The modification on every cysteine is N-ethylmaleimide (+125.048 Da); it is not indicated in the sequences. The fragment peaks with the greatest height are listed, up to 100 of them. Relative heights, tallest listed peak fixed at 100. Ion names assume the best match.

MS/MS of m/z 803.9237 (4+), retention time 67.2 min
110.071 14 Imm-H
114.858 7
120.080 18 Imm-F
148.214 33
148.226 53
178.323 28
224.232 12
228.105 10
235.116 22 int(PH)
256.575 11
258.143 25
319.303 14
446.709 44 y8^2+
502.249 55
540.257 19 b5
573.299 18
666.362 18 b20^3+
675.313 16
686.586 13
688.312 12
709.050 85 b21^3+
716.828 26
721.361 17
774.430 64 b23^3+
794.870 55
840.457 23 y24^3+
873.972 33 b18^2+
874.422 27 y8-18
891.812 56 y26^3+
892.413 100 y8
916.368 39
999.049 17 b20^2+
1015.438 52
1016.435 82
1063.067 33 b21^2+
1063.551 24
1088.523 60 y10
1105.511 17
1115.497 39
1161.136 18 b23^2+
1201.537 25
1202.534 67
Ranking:
1. SAFPHPGPPPLGAGRPPLHLQPVPPSFDSSR: 0.60

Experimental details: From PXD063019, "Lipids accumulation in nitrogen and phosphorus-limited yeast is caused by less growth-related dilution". Species in the dataset: Yarrowia lipolytica and Rhodotorula toruloides. Conditions of this sample: strain: IFO0880; material: cells; method: label-free data-dependent acquisition, Orbitrap Fusion Lumos. The digesting enzyme was trypsin. Ion dissociation was performed by HCD.